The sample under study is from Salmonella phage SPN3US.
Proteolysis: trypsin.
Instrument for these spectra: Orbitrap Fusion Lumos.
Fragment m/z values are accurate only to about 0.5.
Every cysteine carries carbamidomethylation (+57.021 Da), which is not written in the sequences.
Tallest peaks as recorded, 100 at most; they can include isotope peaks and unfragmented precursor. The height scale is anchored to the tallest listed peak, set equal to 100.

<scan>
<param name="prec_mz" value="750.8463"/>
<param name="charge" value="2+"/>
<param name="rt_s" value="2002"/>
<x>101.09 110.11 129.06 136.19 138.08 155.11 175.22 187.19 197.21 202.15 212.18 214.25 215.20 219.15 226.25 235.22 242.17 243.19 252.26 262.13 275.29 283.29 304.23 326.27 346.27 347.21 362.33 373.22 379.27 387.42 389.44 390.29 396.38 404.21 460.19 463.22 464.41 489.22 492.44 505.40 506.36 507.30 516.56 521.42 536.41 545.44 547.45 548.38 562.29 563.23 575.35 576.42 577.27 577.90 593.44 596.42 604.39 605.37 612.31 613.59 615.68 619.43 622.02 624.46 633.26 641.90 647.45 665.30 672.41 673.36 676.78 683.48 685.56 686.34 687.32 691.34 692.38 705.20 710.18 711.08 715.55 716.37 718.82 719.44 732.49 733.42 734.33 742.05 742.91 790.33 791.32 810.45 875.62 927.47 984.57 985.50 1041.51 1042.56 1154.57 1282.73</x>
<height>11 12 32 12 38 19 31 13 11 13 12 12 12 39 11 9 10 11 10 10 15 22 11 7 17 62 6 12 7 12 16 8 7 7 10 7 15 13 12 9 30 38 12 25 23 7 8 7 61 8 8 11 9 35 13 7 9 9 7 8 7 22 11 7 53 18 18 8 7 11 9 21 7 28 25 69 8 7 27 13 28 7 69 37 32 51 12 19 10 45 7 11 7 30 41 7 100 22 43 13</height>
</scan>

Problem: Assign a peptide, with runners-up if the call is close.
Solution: AM[Oxidation]QLGGHVEGSNER, high

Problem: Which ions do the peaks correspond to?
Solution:
Imm-H	110.11
y1	175.22
b2	219.15
y2	304.23
b3	347.21
b4	460.19
y8++	464.41
a5	489.22
y4	505.40
y10++	521.42
y5	562.29
y5 isotope	563.23
y11++	577.90
y12++	641.90
y6-H2O	673.36
y6	691.34
y6 isotope	692.38
y13++	715.55
precursor-H2O++	742.05
y7	790.33
y7 isotope	791.32
b8	810.45
y8	927.47
y9	984.57
y9 isotope	985.50
y10	1041.51
y10 isotope	1042.56
y11	1154.57
y12	1282.73

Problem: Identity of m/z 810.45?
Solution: The signal at m/z 810.45 is annotated b8: the first 8 residues (AMQLGGHV), charge 1+.

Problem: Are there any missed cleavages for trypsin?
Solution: Count: 0.

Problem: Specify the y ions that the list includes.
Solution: y1, y2, y4, y5, y6, y7, y8, y9, y10, y11, y12 and y13.

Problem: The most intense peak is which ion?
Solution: Peak m/z 1041.51 -> y10: the last 10 residues (GGHVEGSNER), charge 1+.